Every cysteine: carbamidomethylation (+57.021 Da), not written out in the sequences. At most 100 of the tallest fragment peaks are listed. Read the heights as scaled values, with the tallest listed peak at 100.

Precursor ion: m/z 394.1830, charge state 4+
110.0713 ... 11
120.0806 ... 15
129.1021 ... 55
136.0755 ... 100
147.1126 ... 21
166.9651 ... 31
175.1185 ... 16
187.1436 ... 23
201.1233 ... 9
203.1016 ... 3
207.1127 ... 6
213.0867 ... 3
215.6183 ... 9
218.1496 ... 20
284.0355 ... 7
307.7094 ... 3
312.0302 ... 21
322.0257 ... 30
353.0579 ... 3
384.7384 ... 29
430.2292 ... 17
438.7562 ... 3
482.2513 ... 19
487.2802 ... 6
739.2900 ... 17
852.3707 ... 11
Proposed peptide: HHWDYLYEPDAK
Reliability: 90%
Close rivals: none found
Mods: none
Formula: C74H96N18O21
Calculated mass: 1572.6997 Da
Mass error: +2.0 ppm
Intensity explained: 56%
Bonds covered: 5 of 11
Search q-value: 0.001
Protein match: ATP synthase gamma chain (atpG, Q88BX3)
Position in protein: 201-212
Precursor neutral mass: 1572.703 Da
Order taken from the database: H1-Y5, Y7-E8, P9-D10
Labelled peaks:
147.1126 y1
218.1496 y2
430.2292 y4
215.6183 y4^2
739.2900 b5
852.3707 b6
129.1021 y1-H2O
201.1233 y2-NH3
213.0867 int. PD
110.0713 Imm-H
136.0755 Imm-Y

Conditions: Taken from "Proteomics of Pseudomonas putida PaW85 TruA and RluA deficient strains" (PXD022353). The sample derives from Pseudomonas putida KT2440. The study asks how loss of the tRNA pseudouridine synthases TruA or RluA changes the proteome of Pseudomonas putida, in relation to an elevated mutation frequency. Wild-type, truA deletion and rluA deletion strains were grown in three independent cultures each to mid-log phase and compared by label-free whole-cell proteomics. The sample: strain: PaW85 (KT2440 isogenic); material: whole cells; genotype: wild type; medium: M9 glucose + casamino acids; time: mid-log phase. Proteins were proteolysed with trypsin. The mass spectrometer used for acquisition was LTQ Orbitrap XL.